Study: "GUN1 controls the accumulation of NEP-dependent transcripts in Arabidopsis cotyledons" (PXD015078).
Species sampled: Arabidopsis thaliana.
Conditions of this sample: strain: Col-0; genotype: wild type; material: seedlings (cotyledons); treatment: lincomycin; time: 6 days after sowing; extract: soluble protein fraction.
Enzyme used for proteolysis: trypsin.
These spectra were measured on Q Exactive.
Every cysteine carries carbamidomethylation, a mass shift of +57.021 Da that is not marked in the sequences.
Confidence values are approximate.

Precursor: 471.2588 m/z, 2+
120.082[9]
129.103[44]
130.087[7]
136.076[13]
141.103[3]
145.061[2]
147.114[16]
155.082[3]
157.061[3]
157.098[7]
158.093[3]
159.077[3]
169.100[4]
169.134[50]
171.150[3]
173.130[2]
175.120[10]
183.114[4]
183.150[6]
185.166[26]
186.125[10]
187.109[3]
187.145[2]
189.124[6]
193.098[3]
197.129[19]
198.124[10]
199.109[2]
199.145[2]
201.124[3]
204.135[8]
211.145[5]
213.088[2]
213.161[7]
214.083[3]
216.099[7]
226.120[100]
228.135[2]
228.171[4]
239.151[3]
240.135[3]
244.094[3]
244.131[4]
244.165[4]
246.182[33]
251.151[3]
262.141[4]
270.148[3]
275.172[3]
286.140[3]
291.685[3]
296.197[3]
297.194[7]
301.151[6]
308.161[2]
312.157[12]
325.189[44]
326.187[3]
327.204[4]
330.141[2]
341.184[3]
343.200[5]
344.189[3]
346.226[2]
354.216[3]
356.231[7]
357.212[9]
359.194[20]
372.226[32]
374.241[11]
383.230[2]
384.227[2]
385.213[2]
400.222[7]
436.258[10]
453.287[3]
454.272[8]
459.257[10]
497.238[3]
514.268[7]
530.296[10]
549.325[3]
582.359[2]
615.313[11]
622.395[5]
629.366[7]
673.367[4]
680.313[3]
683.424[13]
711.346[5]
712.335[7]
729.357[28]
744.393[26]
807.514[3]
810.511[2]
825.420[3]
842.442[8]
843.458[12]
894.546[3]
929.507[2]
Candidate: VLNTNVD(-h2o)GK
Conf.: 90%
Other contenders: none close
Mods: dehydration on D7
Elemental formula: C40H68N12O14
Mass error: +5.6 ppm
Cleavages seen: 8 of 8
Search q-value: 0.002
Measured neutral mass: 940.503 Da
Marked peaks: y1-H2O = 129.103, y1-NH3 = 130.087, y1 = 147.114, a2 = 185.166, y2-H2O = 186.125, y2-NH3 = 187.109, y2 = 204.135, b2 = 213.161, y3 = 301.151, y6²⁺ = 308.161, b3 = 327.204, y4 = 400.222, y5-NH3 = 497.238, y5 = 514.268, y6 = 615.313, y7-H2O = 711.346, y7-NH3 = 712.335, y7 = 729.357, y8-NH3 = 825.420, y8 = 842.442